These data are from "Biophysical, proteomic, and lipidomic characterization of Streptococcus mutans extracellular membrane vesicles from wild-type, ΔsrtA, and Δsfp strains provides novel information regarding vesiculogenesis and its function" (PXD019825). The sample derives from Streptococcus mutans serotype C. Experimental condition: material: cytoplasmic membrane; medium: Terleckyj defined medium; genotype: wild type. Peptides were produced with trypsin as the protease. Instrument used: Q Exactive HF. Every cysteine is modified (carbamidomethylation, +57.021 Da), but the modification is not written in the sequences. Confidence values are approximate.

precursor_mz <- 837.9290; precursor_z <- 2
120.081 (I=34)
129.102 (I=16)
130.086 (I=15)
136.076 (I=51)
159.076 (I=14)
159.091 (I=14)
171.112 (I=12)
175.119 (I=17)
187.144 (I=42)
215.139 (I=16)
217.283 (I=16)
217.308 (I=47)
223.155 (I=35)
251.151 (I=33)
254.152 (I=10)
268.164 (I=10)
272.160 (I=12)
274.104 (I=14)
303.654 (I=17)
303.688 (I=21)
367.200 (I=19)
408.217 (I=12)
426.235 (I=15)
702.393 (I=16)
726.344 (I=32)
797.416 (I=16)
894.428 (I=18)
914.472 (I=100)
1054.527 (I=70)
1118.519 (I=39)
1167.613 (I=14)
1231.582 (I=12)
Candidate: TLGTALGM(ox)PDEIVWR - high, 90%
Modified residues: oxidation on M8; Calculated monoisotopic mass: 1673.8447 Da; Precursor mass error: -0.7 ppm; Protein: GMP synthase [glutamine-hydrolyzing] (guaA, Q8DU81); Location: 378-392
Matched peaks: imm W (159.091) | y1 (175.119) | a2 (187.144) | b2 (215.139) | b3-H2O (254.152) | b3 (272.160) | b5-H2O (426.235) | y5 (702.393) | y7 (914.472) | y9-CH4SO (1054.527) | y9 (1118.519) | y10-CH4SO (1167.613)